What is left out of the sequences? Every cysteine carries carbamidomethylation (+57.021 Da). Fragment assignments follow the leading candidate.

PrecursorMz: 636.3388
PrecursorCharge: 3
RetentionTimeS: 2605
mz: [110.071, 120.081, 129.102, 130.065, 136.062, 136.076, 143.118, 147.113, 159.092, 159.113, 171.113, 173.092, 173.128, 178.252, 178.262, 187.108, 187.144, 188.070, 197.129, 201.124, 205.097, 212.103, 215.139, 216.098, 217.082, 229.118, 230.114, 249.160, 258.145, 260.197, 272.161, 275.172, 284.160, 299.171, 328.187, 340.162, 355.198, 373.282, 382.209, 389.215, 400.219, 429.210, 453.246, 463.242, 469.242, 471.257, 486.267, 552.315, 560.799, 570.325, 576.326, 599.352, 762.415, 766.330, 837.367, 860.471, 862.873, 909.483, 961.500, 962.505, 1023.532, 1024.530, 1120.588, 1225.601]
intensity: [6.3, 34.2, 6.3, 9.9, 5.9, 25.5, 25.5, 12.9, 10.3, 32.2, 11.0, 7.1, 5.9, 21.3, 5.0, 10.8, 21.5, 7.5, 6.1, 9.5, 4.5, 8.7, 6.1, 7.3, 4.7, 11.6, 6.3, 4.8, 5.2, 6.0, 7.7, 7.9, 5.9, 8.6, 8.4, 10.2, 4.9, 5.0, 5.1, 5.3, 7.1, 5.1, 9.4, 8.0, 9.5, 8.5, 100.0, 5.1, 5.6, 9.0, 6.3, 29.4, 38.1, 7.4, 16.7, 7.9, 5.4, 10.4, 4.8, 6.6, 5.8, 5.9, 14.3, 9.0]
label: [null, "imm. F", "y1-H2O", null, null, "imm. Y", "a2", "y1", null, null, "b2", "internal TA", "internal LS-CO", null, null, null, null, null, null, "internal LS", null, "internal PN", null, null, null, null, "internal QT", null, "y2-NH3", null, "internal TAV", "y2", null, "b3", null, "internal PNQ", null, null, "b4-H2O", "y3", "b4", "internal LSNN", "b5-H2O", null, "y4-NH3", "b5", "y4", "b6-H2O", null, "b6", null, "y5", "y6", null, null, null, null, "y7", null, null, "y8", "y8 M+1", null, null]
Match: GLQTAVLSNNFYLPNQK - 0.99
PTMs: none
Elemental formula: C86H135N23O26
Explained intensity: 60%
Backbone bonds with an ion: 13 of 16
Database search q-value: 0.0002
Organism: Homo sapiens
Order taken from the database: G1-L2, L7-N9

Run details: The sample is from Homo sapiens. The sample: material: cell lysate affinity pull-down; extract: anti-HA pull-down. Cleaved with trypsin. The mass spectrometer used was Orbitrap Fusion Lumos, with HCD as the fragmentation method.